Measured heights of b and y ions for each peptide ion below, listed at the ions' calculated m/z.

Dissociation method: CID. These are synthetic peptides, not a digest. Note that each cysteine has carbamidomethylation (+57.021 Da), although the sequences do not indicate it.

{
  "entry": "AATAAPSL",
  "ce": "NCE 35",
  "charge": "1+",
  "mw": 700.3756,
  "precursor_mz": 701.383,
  "ms2": {"219.134": [30, "y2"],"244.129": [30, "b3"],"315.166": [70, "b4"],"316.187": [999, "y3"],"386.203": [889, "b5"],"387.224": [170, "y4"],"483.256": [50, "b6"],"559.309": [90, "y6"],"570.288": [120, "b7"]}
}

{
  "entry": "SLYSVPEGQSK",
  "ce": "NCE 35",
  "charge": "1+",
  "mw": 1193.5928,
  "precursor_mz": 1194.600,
  "ms2": {"419.225": [90, "y4"],"548.267": [10, "y5"],"645.320": [999, "y6"],"744.389": [60, "y7"],"831.421": [90, "y8"],"994.484": [80, "y9"]}
}

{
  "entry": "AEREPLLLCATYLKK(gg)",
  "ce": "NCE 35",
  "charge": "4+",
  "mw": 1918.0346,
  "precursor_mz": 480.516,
  "ms2": {"201.087": [30, "b2"],"251.671": [10, "y3 2+"],"261.156": [70, "y1"],"292.145": [50, "b5 2+"],"333.203": [200, "y4 2+"],"348.687": [569, "b6 2+"],"357.188": [60, "b3"],"370.871": [569, "y8 3+"],"383.727": [90, "y5 2+"],"389.251": [120, "y2"],"405.229": [679, "b7 2+"],"408.565": [649, "y9 3+"],"419.245": [160, "y6 2+"],"446.260": [90, "y10 3+"],"461.771": [999, "b8 2+"],"486.231": [40, "b4"],"499.260": [759, "y7 2+"],"502.335": [130, "y3"],"521.625": [10, "y12 3+"],"541.787": [110, "b9 2+"],"553.636": [20, "b14 3+"],"555.802": [849, "y8 2+"],"573.659": [90, "y13 3+"],"577.305": [90, "b10 2+"],"583.283": [80, "b5"],"612.344": [569, "y9 2+"],"616.673": [90, "y14 3+"],"627.829": [240, "b11 2+"],"665.398": [180, "y4"],"668.886": [20, "y10 2+"],"696.367": [340, "b6"],"709.361": [10, "b12 2+"],"765.903": [20, "b13 2+"],"766.446": [120, "y5"],"809.452": [240, "b7"],"837.483": [80, "y6"],"922.536": [40, "b8"],"997.514": [10, "y7"]}
}

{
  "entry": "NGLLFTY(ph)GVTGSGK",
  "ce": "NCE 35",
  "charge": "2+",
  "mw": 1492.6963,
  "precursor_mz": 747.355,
  "ms2": {"285.156": [310, "b3"],"291.166": [30, "y3"],"348.188": [100, "y4"],"398.240": [160, "b4"],"449.235": [170, "y5"],"475.205": [20, "y9 2+"],"545.308": [60, "b5"],"548.304": [70, "y6"],"605.325": [300, "y7"],"646.356": [40, "b6"],"661.823": [100, "y12 2+"],"690.334": [60, "y13 2+"],"848.355": [190, "y8"],"889.386": [120, "b7"],"946.407": [40, "b8"],"949.403": [490, "y9"],"1045.475": [100, "b9"],"1096.471": [999, "y10"],"1146.523": [80, "b10"],"1203.545": [20, "b11"],"1209.555": [420, "y11"],"1290.577": [20, "b12"],"1347.598": [50, "b13"]}
}

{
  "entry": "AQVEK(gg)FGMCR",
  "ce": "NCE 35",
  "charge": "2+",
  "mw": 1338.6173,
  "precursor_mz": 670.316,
  "ms2": {"200.103": [140, "b2"],"299.171": [130, "b3"],"335.150": [260, "y2"],"335.644": [40, "y5 2+"],"428.214": [130, "b4"],"456.713": [100, "y6 2+"],"466.190": [230, "y3"],"521.234": [70, "y7 2+"],"523.212": [979, "y4"],"570.768": [999, "y8 2+"],"583.260": [60, "b9 2+"],"634.797": [210, "y9 2+"],"817.420": [400, "b6"],"874.442": [110, "b7"],"912.418": [559, "y6"],"1005.482": [170, "b8"],"1041.460": [719, "y7"],"1140.529": [569, "y8"],"1165.513": [120, "b9"]}
}

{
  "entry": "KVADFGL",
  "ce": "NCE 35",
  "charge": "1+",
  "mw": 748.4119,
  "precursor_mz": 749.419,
  "ms2": {"228.171": [70, "b2"],"299.208": [120, "b3"],"336.192": [190, "y3"],"414.235": [789, "b4"],"451.219": [80, "y4"],"522.256": [370, "y5"],"561.303": [999, "b5"],"618.325": [370, "b6"],"621.324": [220, "y6"]}
}

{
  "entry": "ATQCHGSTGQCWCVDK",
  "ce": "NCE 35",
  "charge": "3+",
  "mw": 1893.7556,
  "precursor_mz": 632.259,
  "ms2": {"262.140": [125, "y2"],"354.163": [54, "y5 2+"],"361.208": [143, "y3"],"371.650": [54, "b7 2+"],"422.174": [54, "b8 2+"],"434.178": [250, "y6 2+"],"450.685": [71, "b9 2+"],"461.181": [36, "b4"],"498.207": [143, "y7 2+"],"514.714": [303, "b10 2+"],"521.239": [268, "y4"],"526.718": [143, "y8 2+"],"577.242": [232, "y9 2+"],"594.730": [375, "b11 2+"],"598.240": [107, "b5"],"620.758": [999, "y10 2+"],"649.269": [54, "y11 2+"],"655.262": [36, "b6"],"687.769": [107, "b12 2+"],"707.318": [571, "y5"],"717.798": [89, "y12 2+"],"742.294": [125, "b7"],"767.785": [125, "b13 2+"],"797.813": [303, "y13 2+"],"817.319": [392, "b14 2+"],"843.341": [125, "b8"],"861.843": [660, "y14 2+"],"867.349": [589, "y6"],"874.832": [143, "b15 2+"],"900.363": [107, "b9"],"995.407": [107, "y7"],"1028.421": [89, "b10"],"1052.429": [125, "y8"]}
}

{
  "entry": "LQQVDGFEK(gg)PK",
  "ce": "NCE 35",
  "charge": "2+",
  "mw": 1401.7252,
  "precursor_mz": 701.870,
  "ms2": {"242.150": [260, "b2"],"244.166": [220, "y2"],"370.208": [300, "b3"],"381.711": [10, "y5 2+"],"410.222": [50, "y6 2+"],"467.735": [20, "y7 2+"],"469.277": [200, "b4"],"486.303": [310, "y3"],"580.291": [999, "b9 2+"],"581.299": [350, "y9 2+"],"584.304": [270, "b5"],"615.346": [300, "y4"],"628.817": [50, "b10 2+"],"641.325": [80, "b6"],"645.328": [190, "y10 2+"],"762.414": [110, "y5"],"788.394": [120, "b7"],"819.436": [589, "y6"],"917.436": [140, "b8"],"934.463": [919, "y7"],"1033.531": [559, "y8"],"1159.574": [380, "b9"],"1161.590": [759, "y9"],"1256.627": [20, "b10"]}
}

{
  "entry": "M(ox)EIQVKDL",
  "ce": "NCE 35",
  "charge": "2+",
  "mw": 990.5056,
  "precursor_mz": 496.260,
  "ms2": {"247.129": [300, "y2"],"277.085": [280, "b2"],"358.221": [50, "y6 2+"],"373.199": [40, "b6 2+"],"375.224": [999, "y3"],"390.169": [549, "b3"],"422.742": [20, "y7 2+"],"430.713": [869, "b7 2+"],"474.292": [460, "y4"],"518.228": [220, "b4"],"602.351": [460, "y5"],"617.296": [819, "b5"],"715.435": [440, "y6"],"745.391": [260, "b6"],"844.477": [30, "y7"],"860.418": [220, "b7"]}
}

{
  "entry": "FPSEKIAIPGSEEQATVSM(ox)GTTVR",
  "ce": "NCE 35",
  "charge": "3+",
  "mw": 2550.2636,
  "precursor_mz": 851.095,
  "ms2": {"274.187": [20, "y2"],"375.235": [70, "y3"],"476.283": [30, "y4"],"484.247": [20, "y9 2+"],"519.766": [10, "y10 2+"],"533.304": [140, "y5"],"589.298": [20, "b5"],"628.830": [50, "b12 2+"],"648.317": [20, "y12 2+"],"680.340": [130, "y6"],"693.351": [80, "b13 2+"],"702.382": [50, "b6"],"712.838": [20, "y13 2+"],"756.354": [20, "y14 2+"],"757.380": [150, "b14 2+"],"767.372": [639, "y7"],"773.419": [90, "b7"],"784.865": [50, "y15 2+"],"792.899": [170, "b15 2+"],"833.391": [999, "y16 2+"],"843.423": [20, "b16 2+"],"866.440": [170, "y8"],"886.503": [779, "b8"],"889.933": [50, "y17 2+"],"892.957": [170, "b17 2+"],"925.452": [20, "y18 2+"],"936.473": [50, "b18 2+"],"967.488": [290, "y9"],"1009.991": [100, "b19 2+"],"1038.525": [190, "y10"],"1040.578": [40, "b10"],"1046.041": [40, "y20 2+"],"1089.025": [50, "b21 2+"],"1110.562": [10, "y21 2+"],"1127.609": [20, "b11"],"1139.549": [50, "b22 2+"],"1154.078": [20, "y22 2+"],"1166.583": [40, "y11"],"1189.083": [110, "b23 2+"],"1256.652": [20, "b12"],"1295.626": [10, "y12"],"1385.695": [30, "b13"],"1513.753": [10, "b14"]}
}

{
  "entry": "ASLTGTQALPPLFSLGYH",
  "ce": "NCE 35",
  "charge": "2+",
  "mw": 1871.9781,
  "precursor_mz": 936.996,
  "ms2": {"576.278": [20, "y5"],"659.336": [10, "b7"],"723.346": [20, "y6"],"730.373": [30, "b8"],"843.457": [170, "b9"],"1030.536": [999, "y9"],"1143.620": [110, "y10"],"1150.647": [10, "b12"],"1214.657": [70, "y11"],"1297.715": [10, "b13"],"1342.715": [10, "y12"]}
}